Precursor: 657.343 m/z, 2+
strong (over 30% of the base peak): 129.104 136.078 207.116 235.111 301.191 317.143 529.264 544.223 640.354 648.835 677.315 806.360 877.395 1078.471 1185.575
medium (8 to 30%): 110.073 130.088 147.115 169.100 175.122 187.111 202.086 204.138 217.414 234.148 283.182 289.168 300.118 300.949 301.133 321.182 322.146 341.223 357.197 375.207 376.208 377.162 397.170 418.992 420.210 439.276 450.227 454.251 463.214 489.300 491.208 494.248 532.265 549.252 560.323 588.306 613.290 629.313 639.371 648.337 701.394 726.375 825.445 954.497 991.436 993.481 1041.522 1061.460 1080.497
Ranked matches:
* KGSSEVLYESSK, probability 0.99
Calculated mass: 1312.6511 Da
Backbone bonds with an ion: 10 of 11
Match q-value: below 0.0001
Protein's organism: Carnobacterium divergens
Observed mass: 1312.671 Da
Order taken from the database: G2-S3
Marked peaks: 147.115 (y_1), 234.148 (y_2), 321.182 (y_3), 450.227 (y_4), 613.290 (y_5), 726.375 (y_6), 825.445 (y_7), 954.497 (y_8), 1041.522 (y_9), 1185.575 (y_11), 588.306 (b_6), 701.394 (b_7), 129.104 (y_1-H2O), 130.088 (y_1-NH3), 169.100 (b_2-NH3), 648.337 (precursor-H2O²⁺), 648.835 (precursor-NH3²⁺), 136.078 (Y immonium)
Probable second peptide in the scan: AYSNAEQEMNR, charge 2, m/z 656.79; its peaks: 175.122 (y_1), 235.111 (b_2), 289.168 (y_2), 322.146 (b_3), 420.210 (y_3), 549.252 (y_4), 677.315 (y_5), 806.360 (y_6), 877.395 (y_7), 991.436 (y_8), 1078.471 (y_9)

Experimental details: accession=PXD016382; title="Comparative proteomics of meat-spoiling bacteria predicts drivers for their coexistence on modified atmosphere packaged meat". Sample conditions: material: bacterial cells; medium: meat simulation medium; time: exponential growth phase. Enzymatic digestion was performed using trypsin. Acquisition details: instrument Q Exactive HF-X, fragmentation HCD.